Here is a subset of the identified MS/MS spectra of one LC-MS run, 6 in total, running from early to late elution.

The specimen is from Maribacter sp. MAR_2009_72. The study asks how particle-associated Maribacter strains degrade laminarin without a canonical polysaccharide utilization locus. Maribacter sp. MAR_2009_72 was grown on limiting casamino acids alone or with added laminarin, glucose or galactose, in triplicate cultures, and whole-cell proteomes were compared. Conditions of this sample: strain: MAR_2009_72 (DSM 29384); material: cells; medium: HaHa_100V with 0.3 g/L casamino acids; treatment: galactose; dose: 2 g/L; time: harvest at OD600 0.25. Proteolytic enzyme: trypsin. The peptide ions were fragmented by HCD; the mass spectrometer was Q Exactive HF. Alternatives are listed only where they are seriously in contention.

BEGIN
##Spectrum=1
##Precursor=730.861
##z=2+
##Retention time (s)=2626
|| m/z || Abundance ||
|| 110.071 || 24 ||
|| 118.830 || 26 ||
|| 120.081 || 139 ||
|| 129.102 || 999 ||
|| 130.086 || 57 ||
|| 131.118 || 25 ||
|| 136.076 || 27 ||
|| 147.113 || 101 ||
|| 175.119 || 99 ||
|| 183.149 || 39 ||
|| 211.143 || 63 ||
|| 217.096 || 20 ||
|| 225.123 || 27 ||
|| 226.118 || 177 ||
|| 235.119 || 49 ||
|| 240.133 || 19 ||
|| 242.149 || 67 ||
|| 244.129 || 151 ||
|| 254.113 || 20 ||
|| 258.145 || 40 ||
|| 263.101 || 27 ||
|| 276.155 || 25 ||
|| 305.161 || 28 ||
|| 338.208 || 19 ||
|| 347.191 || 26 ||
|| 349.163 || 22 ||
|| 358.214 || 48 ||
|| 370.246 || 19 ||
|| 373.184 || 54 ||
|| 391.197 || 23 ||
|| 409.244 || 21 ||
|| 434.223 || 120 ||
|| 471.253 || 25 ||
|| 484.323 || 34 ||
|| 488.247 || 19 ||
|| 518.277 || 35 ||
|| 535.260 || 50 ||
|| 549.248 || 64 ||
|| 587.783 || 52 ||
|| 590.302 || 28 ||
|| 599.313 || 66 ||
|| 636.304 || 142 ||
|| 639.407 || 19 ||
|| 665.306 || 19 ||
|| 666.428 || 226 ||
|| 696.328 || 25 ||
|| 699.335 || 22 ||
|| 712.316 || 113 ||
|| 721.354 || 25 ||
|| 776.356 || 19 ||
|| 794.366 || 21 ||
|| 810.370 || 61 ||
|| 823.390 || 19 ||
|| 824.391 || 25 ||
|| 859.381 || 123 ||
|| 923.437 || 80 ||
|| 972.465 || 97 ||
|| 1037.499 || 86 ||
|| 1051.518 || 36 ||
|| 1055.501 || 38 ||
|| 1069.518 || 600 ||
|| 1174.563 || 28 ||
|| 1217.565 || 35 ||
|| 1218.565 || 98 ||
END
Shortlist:
* FDKPLFYDSAEK selected as M+1 | confident, 99%
Modified residues: none
Matched intensity: 61%
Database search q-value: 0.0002
Measured neutral mass: 1459.707 Da (M+1 peak)
Ion assignments:
129.102 y1-H2O
1069.518 y9
636.304 PLFYD internal
120.081 F immonium
859.381 y7
434.223 y4
712.316 y6
147.113 y1
972.465 y8
599.313 y10++
549.248 y5
130.086 y1-NH3
373.184 b3-H2O
535.260 y9++
358.214 PLF internal
258.145 y2-H2O
590.302 y10-H2O++
263.101 b2
136.076 Y immonium
347.191 y3
276.155 y2
721.354 precursor-H2O++
391.197 b3
488.247 b4

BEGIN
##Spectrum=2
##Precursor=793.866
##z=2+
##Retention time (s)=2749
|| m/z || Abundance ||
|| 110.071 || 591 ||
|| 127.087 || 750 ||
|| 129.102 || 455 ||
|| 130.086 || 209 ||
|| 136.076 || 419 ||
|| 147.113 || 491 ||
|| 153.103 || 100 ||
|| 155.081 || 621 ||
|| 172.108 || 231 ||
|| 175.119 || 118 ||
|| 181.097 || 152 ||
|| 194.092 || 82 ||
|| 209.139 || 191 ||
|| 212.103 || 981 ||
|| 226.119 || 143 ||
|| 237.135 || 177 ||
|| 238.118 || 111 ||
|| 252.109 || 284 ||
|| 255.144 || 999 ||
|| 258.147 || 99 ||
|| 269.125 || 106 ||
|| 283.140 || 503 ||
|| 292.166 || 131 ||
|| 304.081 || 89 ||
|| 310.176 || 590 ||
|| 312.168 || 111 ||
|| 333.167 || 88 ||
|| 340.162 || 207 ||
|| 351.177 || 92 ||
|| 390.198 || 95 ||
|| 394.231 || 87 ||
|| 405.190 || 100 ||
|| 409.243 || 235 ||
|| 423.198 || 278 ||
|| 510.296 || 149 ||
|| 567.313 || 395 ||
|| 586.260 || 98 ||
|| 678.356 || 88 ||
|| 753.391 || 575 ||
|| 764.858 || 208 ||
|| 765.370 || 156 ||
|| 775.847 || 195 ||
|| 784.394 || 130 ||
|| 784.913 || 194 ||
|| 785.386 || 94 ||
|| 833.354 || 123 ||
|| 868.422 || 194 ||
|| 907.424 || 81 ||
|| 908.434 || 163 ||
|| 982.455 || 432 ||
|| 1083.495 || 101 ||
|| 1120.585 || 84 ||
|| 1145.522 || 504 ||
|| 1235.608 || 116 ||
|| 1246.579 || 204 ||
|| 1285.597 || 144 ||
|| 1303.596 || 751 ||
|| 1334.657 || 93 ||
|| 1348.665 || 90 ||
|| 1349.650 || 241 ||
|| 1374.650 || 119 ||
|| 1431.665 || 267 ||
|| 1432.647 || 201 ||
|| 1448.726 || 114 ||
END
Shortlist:
* GPGAGTYNDWGTVYK selected as M+1 | confident, 99%
Modified residues: none
Matched intensity: 71%
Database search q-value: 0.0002
Measured neutral mass: 1585.717 Da (M+1 peak)
Ion assignments:
255.144 a4
212.103 b3
1303.596 y11
127.087 a2
155.081 b2
310.176 y2
753.391 y6
1145.522 y9
283.140 b4
147.113 y1
129.102 y1-H2O
982.455 y8
136.076 Y immonium
567.313 y5
423.198 b6-H2O
1431.665 y13
409.243 y3
130.086 y1-NH3
764.858 y14++
340.162 b5
1246.579 y10
868.422 y7
510.296 y4
1285.597 y11-H2O
226.119 PGA internal
292.166 y2-H2O
833.354 b9
1374.650 y12
312.168 a5
258.147 GTV internal
586.260 b7-H2O
194.092 b3-H2O

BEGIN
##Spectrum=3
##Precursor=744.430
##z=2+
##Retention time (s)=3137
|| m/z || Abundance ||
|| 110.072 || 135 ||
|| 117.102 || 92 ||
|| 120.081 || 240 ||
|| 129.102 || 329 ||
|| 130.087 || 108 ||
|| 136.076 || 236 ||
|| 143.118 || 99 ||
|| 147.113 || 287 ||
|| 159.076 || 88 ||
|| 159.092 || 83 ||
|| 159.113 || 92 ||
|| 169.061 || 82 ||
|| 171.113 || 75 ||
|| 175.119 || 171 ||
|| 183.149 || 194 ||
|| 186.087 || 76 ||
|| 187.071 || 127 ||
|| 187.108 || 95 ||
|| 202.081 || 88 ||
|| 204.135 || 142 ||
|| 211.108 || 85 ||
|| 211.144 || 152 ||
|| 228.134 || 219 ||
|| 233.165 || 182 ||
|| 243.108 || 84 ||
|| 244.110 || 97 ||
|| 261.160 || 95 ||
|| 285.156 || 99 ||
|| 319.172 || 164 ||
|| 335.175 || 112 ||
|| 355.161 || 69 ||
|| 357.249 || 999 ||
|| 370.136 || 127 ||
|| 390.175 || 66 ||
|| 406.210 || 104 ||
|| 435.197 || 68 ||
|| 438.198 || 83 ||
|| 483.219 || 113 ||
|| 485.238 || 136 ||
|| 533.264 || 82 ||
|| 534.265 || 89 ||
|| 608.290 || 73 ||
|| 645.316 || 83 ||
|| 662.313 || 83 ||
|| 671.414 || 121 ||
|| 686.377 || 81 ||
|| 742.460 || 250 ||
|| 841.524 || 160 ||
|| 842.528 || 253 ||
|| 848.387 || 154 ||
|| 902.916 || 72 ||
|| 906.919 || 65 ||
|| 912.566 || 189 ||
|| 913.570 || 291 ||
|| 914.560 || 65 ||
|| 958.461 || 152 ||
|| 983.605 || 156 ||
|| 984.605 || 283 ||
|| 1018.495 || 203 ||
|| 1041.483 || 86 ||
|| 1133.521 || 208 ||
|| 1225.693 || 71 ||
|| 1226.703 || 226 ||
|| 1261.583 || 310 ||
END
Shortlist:
* IFGGQAAVAGNIIVR selected as M+2 | probable, 95%
Modified residues: none
Matched intensity: 28%
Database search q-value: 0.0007
Measured neutral mass: 1486.845 Da (M+2 peak)
Ion assignments:
913.570 y9 iso1
984.605 y10 iso1
842.528 y8 iso1
742.460 y7
120.081 F immonium
1226.703 y13 iso1
912.566 y9
233.165 a2
175.119 y1
841.524 y8
983.605 y10
671.414 y6
261.160 b2
1225.693 y13

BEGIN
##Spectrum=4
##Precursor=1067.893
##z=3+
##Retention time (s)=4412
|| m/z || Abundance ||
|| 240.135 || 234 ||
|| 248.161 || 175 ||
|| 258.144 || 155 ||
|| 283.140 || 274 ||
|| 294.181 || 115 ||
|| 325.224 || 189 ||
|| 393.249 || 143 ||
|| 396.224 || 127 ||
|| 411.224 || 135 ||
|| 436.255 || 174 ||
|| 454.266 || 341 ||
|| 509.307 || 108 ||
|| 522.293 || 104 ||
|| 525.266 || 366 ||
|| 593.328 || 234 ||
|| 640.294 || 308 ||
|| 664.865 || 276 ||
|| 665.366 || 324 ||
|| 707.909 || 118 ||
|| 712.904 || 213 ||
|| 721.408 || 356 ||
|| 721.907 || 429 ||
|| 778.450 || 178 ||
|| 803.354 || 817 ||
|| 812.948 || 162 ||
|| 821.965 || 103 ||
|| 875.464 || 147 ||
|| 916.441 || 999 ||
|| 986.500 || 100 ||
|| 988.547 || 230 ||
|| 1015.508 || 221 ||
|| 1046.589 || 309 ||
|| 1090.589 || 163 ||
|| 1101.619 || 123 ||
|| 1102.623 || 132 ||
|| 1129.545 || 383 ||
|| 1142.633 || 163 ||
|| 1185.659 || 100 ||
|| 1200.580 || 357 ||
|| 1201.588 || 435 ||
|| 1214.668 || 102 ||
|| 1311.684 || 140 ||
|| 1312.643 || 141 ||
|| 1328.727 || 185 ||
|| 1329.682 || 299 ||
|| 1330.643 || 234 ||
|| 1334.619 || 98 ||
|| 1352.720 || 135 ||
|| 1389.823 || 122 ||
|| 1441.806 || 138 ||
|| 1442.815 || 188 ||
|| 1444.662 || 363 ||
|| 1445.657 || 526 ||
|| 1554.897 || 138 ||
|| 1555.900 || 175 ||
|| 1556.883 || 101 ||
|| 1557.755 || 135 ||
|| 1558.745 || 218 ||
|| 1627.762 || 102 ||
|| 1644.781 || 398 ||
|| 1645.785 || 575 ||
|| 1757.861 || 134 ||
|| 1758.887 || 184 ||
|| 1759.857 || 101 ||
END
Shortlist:
* EKPVPPVVEAPANIISLDEANVIYDNYTK selected as M+3 | confident, 99%
Modified residues: none
Matched intensity: 79%
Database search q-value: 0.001
Measured neutral mass: 3200.657 Da (M+3 peak)
Ion assignments:
916.441 y7
803.354 y6
1645.785 y14 iso1
1445.657 y12 iso1
1201.588 y10 iso1
721.907 b14++ iso1
1644.781 y14
1129.545 y9
525.266 y4
1444.662 y12
1200.580 y10
721.408 b14++
454.266 b4
665.366 b13++ iso1
1046.589 b10
640.294 y5
664.865 b13++
283.140 PAN internal
240.135 b2-H2O
593.328 PPVVEA internal
1015.508 y8
1558.745 y13 iso1
325.224 KPV internal
1442.815 b14 iso1
1328.727 b13
248.161 y2
1555.900 b15 iso1
436.255 b4-H2O
812.948 b16-NH3++
258.144 b2
393.249 VPPV internal
1311.684 b13-NH3
1441.806 b14
1554.897 b15
411.224 y3
1557.755 y13
1757.861 y15
396.224 PANI internal
294.181 PVP internal
509.307 PANII internal
522.293 PPVVE internal
1214.668 b12
1627.762 y14-NH3

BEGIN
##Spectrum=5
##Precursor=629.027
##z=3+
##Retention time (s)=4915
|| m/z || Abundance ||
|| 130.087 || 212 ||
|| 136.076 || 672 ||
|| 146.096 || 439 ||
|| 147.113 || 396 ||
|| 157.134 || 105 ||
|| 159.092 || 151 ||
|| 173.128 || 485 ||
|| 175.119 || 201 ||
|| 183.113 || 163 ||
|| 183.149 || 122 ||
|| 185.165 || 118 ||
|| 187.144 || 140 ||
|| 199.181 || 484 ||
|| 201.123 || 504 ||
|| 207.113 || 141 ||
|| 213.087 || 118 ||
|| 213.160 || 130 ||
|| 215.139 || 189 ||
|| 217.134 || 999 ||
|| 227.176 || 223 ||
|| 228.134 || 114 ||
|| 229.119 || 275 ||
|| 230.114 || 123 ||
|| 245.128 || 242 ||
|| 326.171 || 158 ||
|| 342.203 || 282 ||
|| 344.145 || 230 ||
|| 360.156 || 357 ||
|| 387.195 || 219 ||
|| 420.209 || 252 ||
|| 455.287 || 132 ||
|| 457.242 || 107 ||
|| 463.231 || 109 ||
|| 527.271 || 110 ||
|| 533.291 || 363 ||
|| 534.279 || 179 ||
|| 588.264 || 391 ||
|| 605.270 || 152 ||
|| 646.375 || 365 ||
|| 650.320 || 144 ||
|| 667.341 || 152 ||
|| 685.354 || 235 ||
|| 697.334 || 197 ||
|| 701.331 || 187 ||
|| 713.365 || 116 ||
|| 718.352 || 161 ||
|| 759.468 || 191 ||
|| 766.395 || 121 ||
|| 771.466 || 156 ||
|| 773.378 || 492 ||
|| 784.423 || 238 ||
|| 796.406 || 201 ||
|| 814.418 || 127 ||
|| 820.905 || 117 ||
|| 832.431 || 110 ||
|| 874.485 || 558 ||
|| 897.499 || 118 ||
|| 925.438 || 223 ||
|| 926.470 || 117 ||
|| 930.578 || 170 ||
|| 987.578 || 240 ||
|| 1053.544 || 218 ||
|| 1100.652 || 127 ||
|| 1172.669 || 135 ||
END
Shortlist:
* TQQVDLVLIDIILASDK selected as M+1 | confident, 99%
Modified residues: none
Matched intensity: 29%
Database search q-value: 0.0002
Measured neutral mass: 1884.059 Da (M+1 peak)
Ion assignments:
874.485 y8
147.113 y1
646.375 y6
533.291 y5
342.203 LID internal
420.209 y4
987.578 y9
784.423 b7
685.354 b6
130.087 y1-NH3
759.468 y7
667.341 b6-H2O
455.287 LIDI internal
1100.652 y10
230.114 b2
766.395 b7-H2O
897.499 b8
213.087 b2-NH3
457.242 b4

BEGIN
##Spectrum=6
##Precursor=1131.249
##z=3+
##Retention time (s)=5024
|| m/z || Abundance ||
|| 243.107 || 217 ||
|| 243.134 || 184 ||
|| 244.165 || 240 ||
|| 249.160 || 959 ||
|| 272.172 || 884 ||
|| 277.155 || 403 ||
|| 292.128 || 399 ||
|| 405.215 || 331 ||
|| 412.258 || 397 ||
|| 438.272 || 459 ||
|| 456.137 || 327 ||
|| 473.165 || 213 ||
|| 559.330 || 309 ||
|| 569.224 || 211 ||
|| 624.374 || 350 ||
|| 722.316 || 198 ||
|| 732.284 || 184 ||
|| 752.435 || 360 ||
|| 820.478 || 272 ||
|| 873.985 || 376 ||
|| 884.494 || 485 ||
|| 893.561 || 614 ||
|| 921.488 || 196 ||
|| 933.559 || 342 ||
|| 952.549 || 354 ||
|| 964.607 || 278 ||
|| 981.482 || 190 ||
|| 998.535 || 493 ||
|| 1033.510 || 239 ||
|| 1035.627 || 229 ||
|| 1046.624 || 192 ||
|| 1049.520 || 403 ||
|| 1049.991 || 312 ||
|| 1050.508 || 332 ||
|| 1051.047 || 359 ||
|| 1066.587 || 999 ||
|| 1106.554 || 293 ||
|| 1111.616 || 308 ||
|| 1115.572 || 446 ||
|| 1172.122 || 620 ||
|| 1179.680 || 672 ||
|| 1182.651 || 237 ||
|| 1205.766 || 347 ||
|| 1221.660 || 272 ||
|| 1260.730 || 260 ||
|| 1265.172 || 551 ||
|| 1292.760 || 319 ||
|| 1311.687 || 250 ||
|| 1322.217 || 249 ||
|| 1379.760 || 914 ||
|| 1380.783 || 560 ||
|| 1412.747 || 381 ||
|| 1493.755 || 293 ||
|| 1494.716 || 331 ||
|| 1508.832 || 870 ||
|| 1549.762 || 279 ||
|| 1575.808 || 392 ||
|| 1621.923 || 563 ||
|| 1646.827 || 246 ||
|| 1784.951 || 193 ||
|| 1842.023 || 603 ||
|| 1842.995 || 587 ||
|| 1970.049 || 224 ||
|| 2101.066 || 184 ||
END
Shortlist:
* LYQNDDLSVIEMQGYIESLINSIQSVYKK selected as M+1 | confident, 98%
Modified residues: none
Matched intensity: 51%
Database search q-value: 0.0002
Measured neutral mass: 3390.725 Da (M+1 peak)
Ion assignments:
1066.587 y9
249.160 a2
1508.832 y13
1179.680 y10
1172.122 y20++
1842.023 y16
1621.923 y14
1265.172 y22++
884.494 y15-NH3++
438.272 y3
1115.572 y19++
277.155 b2
292.128 YQ internal
752.435 y6
1051.047 y18++
952.549 y8
624.374 y5
405.215 b3
1292.760 y11
1493.755 y26++
1106.554 y19-H2O++
1221.660 y21++
1970.049 y17
243.107 QN internal
473.165 QNDD internal
921.488 y16++
1784.951 y15
2101.066 y18
243.134 IE internal
732.284 b6-NH3